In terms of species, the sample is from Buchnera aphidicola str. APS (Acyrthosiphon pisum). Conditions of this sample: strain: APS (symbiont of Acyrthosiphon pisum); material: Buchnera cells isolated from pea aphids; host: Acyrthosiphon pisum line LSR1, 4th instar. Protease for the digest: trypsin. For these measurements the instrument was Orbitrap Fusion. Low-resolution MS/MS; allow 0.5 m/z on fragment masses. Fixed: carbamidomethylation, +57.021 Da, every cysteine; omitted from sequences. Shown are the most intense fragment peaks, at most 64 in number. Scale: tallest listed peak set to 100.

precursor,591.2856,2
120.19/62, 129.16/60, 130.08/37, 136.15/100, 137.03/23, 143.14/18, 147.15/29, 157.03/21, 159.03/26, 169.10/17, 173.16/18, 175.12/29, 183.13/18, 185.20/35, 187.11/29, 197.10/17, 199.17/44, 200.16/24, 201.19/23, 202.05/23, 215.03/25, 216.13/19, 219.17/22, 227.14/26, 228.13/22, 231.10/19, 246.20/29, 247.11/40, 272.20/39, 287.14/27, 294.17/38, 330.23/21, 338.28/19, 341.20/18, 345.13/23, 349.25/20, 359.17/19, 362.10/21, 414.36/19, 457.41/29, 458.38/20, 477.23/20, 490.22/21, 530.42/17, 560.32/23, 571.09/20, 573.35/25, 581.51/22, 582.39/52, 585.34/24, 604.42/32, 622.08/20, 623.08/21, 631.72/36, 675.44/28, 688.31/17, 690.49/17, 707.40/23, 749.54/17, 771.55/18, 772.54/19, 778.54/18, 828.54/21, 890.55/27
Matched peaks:
m/z 147.15: y1
m/z 294.17: y2
m/z 457.41: y3
m/z 604.42: y4
m/z 675.44: y5
m/z 338.28: y5 2+
m/z 890.55: y7
m/z 129.16: y1-H2O
m/z 560.32: b5-H2O
m/z 707.40: b6-H2O
m/z 582.39: precursor-H2O 2+
m/z 120.19: imm F
m/z 136.15: imm Y
Proposed peptide: QYSQAFYFK
Probability: 99%
Modifications: none; Theoretical neutral mass: 1180.5553 Da; Mass error: +1.1 ppm; Cleavages seen: 6 of 8; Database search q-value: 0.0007; Protein: Flagellum-specific ATP synthase (fliI, P57178); Residues: 397-405; Neutral mass: 1180.557 Da; Residues whose order the peaks leave open: Q1-Y2, S3-Q4